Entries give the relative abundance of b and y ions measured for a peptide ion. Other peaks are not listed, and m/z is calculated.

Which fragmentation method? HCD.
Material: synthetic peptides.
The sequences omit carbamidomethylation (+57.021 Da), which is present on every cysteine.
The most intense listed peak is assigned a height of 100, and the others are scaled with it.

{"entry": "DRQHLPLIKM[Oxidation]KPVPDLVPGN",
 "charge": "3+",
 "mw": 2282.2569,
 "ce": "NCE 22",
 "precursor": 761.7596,
 "masses": [133.0608,190.0822,287.1350,386.2034,430.7405,487.2825,650.3369,688.8952,711.3672,786.9557,892.9956,907.4883,949.5377,999.0719],
 "heights": [3,1,66,1,1,1,2,1,1,3,2,3,3,100],
 "ann": ["y1","y2","y3","y4","b7 2+","b8 2+","b5","b11 2+","y7","b13 2+","b15 2+","y9","b16 2+","b17 2+"]}

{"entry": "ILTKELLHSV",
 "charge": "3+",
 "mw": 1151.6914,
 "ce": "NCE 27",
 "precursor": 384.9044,
 "masses": [118.0863,205.1183,227.1754,228.1343,284.6763,328.2231,342.1772,413.2451,455.2613,456.3181,463.7689,474.7975,518.3135,520.3110,568.3453,585.3607,697.3879,811.5287,825.4828,926.5306],
 "heights": [3,21,11,1,1,1,28,33,23,1,81,1,1,100,15,9,42,2,21,9],
 "ann": ["y1","y2","b2","y4 2+","y5 2+","b3","y3","y7 2+","y4","b4","y8 2+","b8 2+","b9 2+","y9 2+","y5","b5","y6","b7","y7","y8"]}

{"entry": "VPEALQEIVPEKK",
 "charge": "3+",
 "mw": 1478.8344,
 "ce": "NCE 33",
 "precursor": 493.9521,
 "masses": [138.1075,147.1128,197.1284,251.1552,275.2078,300.6894,326.1711,397.2082,404.2504,501.3031,510.2922,542.3240,577.8426,600.3715,638.3508,642.3639,690.8903,713.4556,767.3934,842.4982,880.4775,970.5568,1083.6409,1154.6780,1283.7206],
 "heights": [1,4,6,14,25,4,4,7,4,100,13,1,2,29,13,2,10,10,33,10,10,4,2,3,1],
 "ann": ["y2 2+","y1","b2","y4 2+","y2","y5 2+","b3","b4","y3","y4","b5","y9 2+","y10 2+","y5","b6","y11 2+","y12 2+","y6","b7","y7","b8","y8","y9","y10","y11"]}

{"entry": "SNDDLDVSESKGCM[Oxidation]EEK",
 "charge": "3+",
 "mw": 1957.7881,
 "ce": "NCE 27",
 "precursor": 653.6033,
 "masses": [147.1128,202.0822,276.1554,317.1092,405.1980,432.1361,449.1939,492.7099,545.2202,552.2334,557.2312,600.7472,650.2814,660.2471,707.7949,712.2640,759.3156,764.3369,769.2855,821.8504,879.3638,897.3805,936.3853,984.4125,1113.4551,1200.4871,1414.5825],
 "heights": [3,31,3,9,1,7,1,6,2,1,3,35,32,2,77,1,1,45,7,37,100,1,7,3,1,3,1],
 "ann": ["y1","b2","y2","b3","y3","b4","y7 2+","y8 2+","b5","y4","y9 2+","y10 2+","y11 2+","b6","y12 2+","y5","b7","y13 2+","y6","y14 2+","y15 2+","y7","y16 2+","y8","y9","y10","y12"]}

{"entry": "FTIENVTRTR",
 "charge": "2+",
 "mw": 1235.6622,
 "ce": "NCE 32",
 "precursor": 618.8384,
 "masses": [175.1190,249.1234,276.1666,316.6956,362.2074,373.7170,432.2677,438.2383,491.2500,494.7803,533.3154,545.3042,605.2930,632.3839,746.4268,875.4694,961.5101,988.5534,1062.5579,1089.6011],
 "heights": [73,83,25,6,6,100,7,20,11,75,21,73,6,17,34,40,21,20,20,7],
 "ann": ["y1","b2","y2","y5 2+","b3","y6 2+","y3","y7 2+","b4","y8 2+","y4","y9 2+","b5","y5","y6","y7","b8","y8","b9","y9"]}

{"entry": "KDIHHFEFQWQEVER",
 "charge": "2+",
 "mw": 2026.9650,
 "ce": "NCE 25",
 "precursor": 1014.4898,
 "masses": [175.1190,304.1616,494.2722,532.2725,631.3311,767.8573,778.3995,836.3868,846.4105,892.9288,907.4421,950.4423,1121.5375,1182.5691,1250.5801,1397.6484,1534.7074],
 "heights": [8,6,39,7,28,16,15,41,11,100,13,11,18,7,22,40,47],
 "ann": ["y1","y2","b4","y4","b5","y11 2+","b6","y12 2+","y6","y13 2+","b7","y14 2+","y8","b9","y9","y10","y11"]}

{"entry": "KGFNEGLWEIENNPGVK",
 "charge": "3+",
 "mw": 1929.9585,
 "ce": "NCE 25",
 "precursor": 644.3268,
 "masses": [147.1128,246.1812,257.6528,303.2027,314.6743,373.6952,379.1956,400.2554,435.7376,466.7349,500.2589,514.2984,531.2562,576.2776,587.7982,593.2986,628.3413,633.2991,709.3409,746.3832,757.3839,766.3624,843.3995,870.4680,892.9338,932.4625,999.5106,1061.5051,1174.5891,1185.5898,1303.6317,1531.7175],
 "heights": [13,3,1,3,1,2,5,30,19,17,2,14,22,6,3,7,58,20,1,88,100,4,2,64,1,51,27,76,8,4,2,1],
 "ann": ["y1","y2","y5 2+","y3","y6 2+","b7 2+","y7 2+","y4","y8 2+","b8 2+","y9 2+","y5","b9 2+","b5","b10 2+","y10 2+","y6","b6","b12 2+","b7","y7","b13 2+","b15 2+","y8","b16 2+","b8","y9","b9","b10","y10","b11","b13"]}

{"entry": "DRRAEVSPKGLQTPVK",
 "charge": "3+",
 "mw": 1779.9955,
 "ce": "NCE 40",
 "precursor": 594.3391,
 "masses": [147.1128,214.6219,246.1812,314.6617,343.2340,364.1959,407.7119,428.2365,444.2816,456.2383,520.2858,548.7965,605.3386,669.3679,719.8917,742.4457,768.4181,817.9523,911.4694],
 "heights": [100,3,26,24,52,4,20,8,9,4,27,16,18,42,21,10,5,6,6],
 "ann": ["y1","b3 2+","y2","b5 2+","y3","b6 2+","b7 2+","b3","y4","b8 2+","b9 2+","b10 2+","b11 2+","b12 2+","b13 2+","y7","b14 2+","b15 2+","b8"]}

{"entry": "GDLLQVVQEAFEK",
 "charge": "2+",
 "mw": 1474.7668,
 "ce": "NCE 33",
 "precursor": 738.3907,
 "masses": [147.1128,286.1397,399.2238,423.2238,494.2609,623.3035,751.3621,850.4305,949.4989,1077.5575],
 "heights": [53,100,23,20,16,11,21,57,83,52],
 "ann": ["y1","b3","b4","y3","y4","y5","y6","y7","y8","y9"]}

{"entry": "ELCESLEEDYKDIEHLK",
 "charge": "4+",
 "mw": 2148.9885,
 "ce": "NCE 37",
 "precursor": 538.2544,
 "masses": [147.1128,243.1339,260.1969,397.2558,441.7558,523.2875,526.2984,580.8010,639.3824,645.3223,709.8436,754.4094,766.3856,809.9016,882.5043,1045.5676],
 "heights": [100,68,70,56,23,45,29,35,41,39,44,83,24,17,36,19],
 "ann": ["y1","b2","y2","y3","y7 2+","y8 2+","y4","y9 2+","y5","y10 2+","y11 2+","y6","y12 2+","y13 2+","y7","y8"]}